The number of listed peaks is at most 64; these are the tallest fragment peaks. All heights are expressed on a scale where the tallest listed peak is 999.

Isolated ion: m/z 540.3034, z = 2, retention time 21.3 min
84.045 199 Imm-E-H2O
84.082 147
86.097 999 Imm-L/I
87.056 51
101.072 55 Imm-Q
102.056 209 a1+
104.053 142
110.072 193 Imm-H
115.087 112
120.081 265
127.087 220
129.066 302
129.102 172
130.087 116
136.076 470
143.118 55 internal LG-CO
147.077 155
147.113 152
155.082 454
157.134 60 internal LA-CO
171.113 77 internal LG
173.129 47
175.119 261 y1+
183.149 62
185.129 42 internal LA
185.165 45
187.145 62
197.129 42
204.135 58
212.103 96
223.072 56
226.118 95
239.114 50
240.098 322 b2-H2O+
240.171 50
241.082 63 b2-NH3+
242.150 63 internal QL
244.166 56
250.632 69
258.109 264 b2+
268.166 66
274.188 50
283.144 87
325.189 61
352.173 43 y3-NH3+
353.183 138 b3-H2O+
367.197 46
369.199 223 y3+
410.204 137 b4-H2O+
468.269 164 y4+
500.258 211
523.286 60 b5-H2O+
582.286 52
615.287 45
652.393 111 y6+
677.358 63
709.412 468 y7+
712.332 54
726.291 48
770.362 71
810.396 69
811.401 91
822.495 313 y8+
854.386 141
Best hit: EQLGLAVGHR
Confidence: firm
Chemical formula: C46H78N16O14
Error: +3.6 ppm
Backbone bonds with an ion: 6 of 9
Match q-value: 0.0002
Observed mass: 1078.592 Da

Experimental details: Enzymatic digestion was performed using trypsin. The technique used to fragment the peptides was HCD.